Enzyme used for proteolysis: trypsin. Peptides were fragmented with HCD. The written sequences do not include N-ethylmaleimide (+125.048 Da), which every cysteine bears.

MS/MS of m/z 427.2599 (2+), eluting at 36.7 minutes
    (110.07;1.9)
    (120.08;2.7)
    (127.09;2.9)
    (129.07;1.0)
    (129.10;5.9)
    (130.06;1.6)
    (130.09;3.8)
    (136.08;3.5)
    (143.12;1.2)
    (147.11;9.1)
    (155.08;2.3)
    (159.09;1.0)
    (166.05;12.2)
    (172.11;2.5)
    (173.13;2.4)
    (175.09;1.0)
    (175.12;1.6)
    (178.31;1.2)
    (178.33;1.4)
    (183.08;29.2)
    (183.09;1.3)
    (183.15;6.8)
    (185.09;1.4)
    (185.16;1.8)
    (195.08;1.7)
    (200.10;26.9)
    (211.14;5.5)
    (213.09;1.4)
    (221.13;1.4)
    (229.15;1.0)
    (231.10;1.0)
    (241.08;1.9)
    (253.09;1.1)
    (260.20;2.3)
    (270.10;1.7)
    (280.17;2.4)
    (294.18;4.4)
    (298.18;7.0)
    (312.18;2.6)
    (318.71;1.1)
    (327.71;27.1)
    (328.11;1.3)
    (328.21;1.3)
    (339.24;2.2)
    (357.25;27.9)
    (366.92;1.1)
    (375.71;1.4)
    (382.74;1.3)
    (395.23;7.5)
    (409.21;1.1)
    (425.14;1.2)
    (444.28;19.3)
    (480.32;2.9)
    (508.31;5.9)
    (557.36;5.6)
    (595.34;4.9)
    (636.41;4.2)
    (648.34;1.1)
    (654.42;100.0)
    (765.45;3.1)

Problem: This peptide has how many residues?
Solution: Peptide length = 8 residues.

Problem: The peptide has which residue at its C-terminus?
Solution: Lysine, i.e. K.

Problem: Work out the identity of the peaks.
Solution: y1 = 147.11; y2 = 260.20; y3 = 357.25; y4 = 444.28; y5 = 557.36; y6 = 654.42; y6^2 = 327.71; b2 = 200.10; y1-H2O = 129.10; y1-NH3 = 130.09; y3-H2O = 339.24; y6-H2O = 636.41; y6-H2O^2 = 318.71; y7-NH3 = 765.45; y7-H2O^2 = 382.74; b2-NH3 = 183.08; a2 = 172.11; int PL-CO = 183.15; int SP = 185.09; int PL = 211.14; int PLS-H2O = 280.17; int PLS = 298.18; int PLSP = 395.23; int PLSPL = 508.31

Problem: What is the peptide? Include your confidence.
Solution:
* AQPLSPLK	99%

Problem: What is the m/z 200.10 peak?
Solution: m/z 200.10 = b2; the first 2 residues (AQ), charge 1+.